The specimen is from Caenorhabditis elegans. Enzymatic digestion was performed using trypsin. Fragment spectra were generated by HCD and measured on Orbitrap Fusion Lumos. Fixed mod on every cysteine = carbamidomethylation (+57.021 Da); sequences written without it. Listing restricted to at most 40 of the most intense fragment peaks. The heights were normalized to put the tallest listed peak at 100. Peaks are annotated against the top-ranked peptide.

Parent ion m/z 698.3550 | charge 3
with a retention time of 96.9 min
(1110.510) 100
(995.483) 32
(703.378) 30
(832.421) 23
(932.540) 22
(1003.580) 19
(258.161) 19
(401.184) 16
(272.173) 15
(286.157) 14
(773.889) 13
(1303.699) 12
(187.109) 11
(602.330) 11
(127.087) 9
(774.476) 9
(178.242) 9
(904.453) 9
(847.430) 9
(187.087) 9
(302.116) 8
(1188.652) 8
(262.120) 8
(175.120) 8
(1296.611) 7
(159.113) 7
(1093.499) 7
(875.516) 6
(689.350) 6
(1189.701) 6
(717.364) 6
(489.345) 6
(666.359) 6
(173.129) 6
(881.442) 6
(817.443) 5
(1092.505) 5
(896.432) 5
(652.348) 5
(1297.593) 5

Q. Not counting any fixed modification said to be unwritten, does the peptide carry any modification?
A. Yes, the peptide carries deamidation on N8.

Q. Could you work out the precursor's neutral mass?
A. 2092.043 Da = 3 × (m/z − 1.00728).

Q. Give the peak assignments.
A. 489.35 -> y4; 774.48 -> y7 +GDI; 875.52 -> y8 +T; 932.54 -> y9 +G; 1003.58 -> y10 +A; 1188.65 -> y13 +GGA; 1303.70 -> y14 +N[Deamidated]; 652.35 -> y14^2; 773.89 -> y16^2 +NE; 847.43 -> y17^2 +F; 904.45 -> y18^2 +N; 187.11 -> b2 +VS; 159.11 -> a2

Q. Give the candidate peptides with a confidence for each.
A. VSVNFNEN[Deamidated]GGAAGTGDITLKK
Conf.: confident

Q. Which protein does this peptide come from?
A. Chromatin target of PRMT1 protein C-terminal domain-containing protein (aly-2, O62183), residues 108 to 128.

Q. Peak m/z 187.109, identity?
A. The signal at m/z 187.109 corresponds to b2, namely the first 2 residues (VS), charge 1+.

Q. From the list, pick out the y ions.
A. y4, y7, y8, y9, y10, y13, y14, y16, y17 and y18.